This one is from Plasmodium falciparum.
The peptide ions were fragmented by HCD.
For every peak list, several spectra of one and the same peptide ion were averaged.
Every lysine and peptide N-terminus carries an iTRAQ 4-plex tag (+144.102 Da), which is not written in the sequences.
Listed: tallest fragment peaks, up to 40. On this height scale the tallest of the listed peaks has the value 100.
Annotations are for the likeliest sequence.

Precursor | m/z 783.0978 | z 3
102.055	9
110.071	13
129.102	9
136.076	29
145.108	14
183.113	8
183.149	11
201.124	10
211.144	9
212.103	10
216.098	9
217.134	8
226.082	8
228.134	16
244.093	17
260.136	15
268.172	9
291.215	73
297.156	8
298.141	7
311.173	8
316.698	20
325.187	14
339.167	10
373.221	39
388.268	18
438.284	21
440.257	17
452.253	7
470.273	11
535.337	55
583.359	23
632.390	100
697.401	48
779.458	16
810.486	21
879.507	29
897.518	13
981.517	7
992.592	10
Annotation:
y4: 632.390
y1: 291.215
y3: 535.337
b5: 697.401
b2: 373.221
b7-H2O: 879.507
b4: 583.359
y2: 438.284
b6: 810.486
y4++: 316.698
int. NE: 244.093
y5: 779.458
int. LN: 228.134
b1: 260.136
cleaved tag: 145.108
int. PLN: 325.187
b7: 897.518
b3: 470.273
int. IP-CO: 183.149
int. IS: 201.124
b8-H2O: 992.592
imm E: 102.055
y3++: 268.172
int. IP: 211.144
int. NE-CO: 216.098
int. NE-H2O: 226.082
int. IS-H2O: 183.113
y7: 981.517
Top candidate: DIPLNISIINESDFPPFK
Certainty: near certain
Modified residues: only the fixed ones
Monoisotopic mass: 2346.2715 Da
Intensity explained: 82%
Bond coverage: 13 of 17